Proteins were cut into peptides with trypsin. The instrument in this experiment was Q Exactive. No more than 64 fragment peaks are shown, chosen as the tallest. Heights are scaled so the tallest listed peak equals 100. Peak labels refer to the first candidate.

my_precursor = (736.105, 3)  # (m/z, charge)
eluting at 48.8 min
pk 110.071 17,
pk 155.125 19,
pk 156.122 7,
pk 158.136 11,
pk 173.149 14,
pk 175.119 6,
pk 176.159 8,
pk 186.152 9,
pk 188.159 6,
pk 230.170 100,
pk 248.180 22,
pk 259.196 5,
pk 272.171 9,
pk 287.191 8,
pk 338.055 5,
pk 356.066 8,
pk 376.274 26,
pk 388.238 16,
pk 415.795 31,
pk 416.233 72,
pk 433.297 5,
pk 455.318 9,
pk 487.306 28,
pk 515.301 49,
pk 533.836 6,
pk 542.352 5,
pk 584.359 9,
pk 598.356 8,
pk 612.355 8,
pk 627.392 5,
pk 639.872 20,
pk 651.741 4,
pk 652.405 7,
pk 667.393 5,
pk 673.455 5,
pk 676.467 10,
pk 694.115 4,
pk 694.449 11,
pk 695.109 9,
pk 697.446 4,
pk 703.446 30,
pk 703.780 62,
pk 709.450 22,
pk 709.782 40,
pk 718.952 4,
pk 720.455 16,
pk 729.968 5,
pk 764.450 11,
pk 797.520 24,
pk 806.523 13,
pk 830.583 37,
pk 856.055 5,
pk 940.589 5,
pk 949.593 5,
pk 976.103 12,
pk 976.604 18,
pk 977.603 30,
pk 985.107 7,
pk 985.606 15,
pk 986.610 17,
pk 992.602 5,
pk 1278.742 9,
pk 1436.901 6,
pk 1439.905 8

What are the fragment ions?
230.170 intact tag | 416.233 b2 | 703.780 prec-H3PO4^3+ 13C | 515.301 b3 | 830.583 y3 | 415.795 y3^2+ | 703.446 prec-H3PO4^3+ | 487.306 a3 | 376.274 y1 | 797.520 y8-H3PO4^2+ | 639.872 b8-H3PO4^2+ | 388.238 a2 | 584.359 a4 | 1278.742 b8-H3PO4 | 598.356 b7^2+ | 612.355 b4 | 287.191 b1 | 533.836 b6^2+ | 259.196 a1

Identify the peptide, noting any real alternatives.
1) (tmt)-GEVPPK(tmt)ET(ph)PK(tmt)K(tmt) - high